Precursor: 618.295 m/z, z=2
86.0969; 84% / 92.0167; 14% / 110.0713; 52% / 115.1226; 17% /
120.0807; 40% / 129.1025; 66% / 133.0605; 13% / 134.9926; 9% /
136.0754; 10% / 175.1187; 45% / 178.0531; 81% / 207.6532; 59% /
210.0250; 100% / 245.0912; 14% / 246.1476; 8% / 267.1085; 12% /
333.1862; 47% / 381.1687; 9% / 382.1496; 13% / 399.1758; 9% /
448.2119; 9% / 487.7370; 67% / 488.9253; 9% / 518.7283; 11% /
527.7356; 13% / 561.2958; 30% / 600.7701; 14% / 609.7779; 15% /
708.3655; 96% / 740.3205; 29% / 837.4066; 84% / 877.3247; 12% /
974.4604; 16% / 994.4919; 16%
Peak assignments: {"86.0969": "immonium L/I", "110.0713": "immonium H", "120.0807": "immonium F", "175.1187": "y1", "245.0912": "b2-NH3", "267.1085": "HE internal", "333.1862": "y3", "381.1687": "b3-H2O", "382.1496": "b3-NH3", "399.1758": "b3", "448.2119": "y4", "487.7370": "y8²⁺", "561.2958": "y5", "609.7779": "parent-NH3²⁺", "708.3655": "y6", "837.4066": "y7", "974.4604": "y8"}
Matches:
1. FNHEFLDSAR, 99%
Elemental formula: C55H78N16O17
Intensity explained: 57%
Backbone bonds with an ion: 7 of 9
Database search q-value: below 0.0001
From protein: ATP synthase subunit alpha (atpA, A0A9R0P570)
Location: 467-476
Observed mass: 1234.575 Da
Order not fixed by the main ion series: F1-N2, S8-A9

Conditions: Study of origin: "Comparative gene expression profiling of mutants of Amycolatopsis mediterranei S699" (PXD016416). The analysed material came from Amycolatopsis mediterranei S699. Experimental condition: material: cells. Protease: trypsin. The measurements were made on Q Exactive.